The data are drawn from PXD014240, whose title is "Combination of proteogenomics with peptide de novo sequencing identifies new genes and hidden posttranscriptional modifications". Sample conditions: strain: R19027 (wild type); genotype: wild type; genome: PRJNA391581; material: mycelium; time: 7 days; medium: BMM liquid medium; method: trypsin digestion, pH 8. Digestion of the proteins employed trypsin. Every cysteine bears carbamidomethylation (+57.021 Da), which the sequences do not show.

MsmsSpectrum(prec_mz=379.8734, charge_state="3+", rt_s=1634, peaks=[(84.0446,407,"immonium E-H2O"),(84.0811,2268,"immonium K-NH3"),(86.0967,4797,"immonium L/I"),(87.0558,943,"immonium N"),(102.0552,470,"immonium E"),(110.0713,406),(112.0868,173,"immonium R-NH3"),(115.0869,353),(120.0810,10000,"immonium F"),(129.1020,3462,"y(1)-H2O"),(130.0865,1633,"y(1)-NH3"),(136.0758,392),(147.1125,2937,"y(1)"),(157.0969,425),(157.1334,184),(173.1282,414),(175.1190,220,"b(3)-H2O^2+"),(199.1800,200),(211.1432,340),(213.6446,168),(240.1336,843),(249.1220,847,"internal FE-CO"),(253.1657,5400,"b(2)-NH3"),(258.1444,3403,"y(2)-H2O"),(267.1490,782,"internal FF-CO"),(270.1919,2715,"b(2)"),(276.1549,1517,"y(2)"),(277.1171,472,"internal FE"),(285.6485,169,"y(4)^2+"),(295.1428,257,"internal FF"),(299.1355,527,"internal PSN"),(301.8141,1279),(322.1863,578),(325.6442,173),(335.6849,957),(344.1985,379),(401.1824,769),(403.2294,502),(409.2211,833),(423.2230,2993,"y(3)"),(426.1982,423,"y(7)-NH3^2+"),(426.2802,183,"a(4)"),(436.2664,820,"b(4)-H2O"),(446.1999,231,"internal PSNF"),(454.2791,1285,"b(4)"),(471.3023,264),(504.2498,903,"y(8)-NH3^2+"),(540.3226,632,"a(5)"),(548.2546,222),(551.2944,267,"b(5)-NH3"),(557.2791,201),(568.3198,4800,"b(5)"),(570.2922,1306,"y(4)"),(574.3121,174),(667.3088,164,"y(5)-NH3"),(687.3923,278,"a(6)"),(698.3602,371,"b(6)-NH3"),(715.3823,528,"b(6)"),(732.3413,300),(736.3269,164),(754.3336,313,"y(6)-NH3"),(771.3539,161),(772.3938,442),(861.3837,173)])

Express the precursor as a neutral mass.
1136.598 Da, which is the difference m/z − 1.00728 multiplied by 3.

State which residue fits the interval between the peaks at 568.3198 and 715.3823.
The peaks are 147.0625 apart, matching phenylalanine (F) with residue mass 147.0684.

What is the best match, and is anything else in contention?
LRPSNFFEK
Match confidence: near certain, 99%
Runners-up: none in contention

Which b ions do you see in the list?
b2, b4, b5 and b6.

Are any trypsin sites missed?
No missed cleavages.

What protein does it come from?
Amine oxidase (SMACR_08598, A0A8S8ZVK4), residues 694 to 702.